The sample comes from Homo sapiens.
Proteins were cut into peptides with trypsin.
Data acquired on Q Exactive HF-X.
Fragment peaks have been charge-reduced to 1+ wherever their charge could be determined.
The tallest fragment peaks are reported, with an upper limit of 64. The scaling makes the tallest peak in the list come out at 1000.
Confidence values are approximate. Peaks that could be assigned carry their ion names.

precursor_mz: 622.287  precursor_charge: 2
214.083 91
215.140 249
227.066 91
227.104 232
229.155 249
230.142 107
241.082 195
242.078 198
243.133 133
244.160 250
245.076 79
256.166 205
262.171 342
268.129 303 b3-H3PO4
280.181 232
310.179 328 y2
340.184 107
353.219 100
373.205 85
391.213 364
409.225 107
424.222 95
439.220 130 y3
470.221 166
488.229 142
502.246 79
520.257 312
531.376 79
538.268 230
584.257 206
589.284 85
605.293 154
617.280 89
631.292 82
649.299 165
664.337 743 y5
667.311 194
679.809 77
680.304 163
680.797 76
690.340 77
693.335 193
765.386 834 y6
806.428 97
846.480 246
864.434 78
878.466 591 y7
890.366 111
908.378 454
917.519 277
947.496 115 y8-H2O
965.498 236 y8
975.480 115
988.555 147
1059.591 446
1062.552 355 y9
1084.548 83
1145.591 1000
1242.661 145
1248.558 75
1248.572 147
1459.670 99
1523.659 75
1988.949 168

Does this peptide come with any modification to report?
Yes, as follows: phosphorylation on T1 and a heavy SILAC label on R10.

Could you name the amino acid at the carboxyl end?
R, arginine.

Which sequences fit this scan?
T[Phospho]PSITPQEER[Label:13C(6)] (prob. 0.99)

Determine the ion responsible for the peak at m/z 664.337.
That's y5 at m/z 664.337, in other words the last 5 residues (PQEER), charge 1+.

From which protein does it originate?
Rho GTPase-activating protein 11A (ARHGAP11A, Q6P4F7), residues 302 to 311.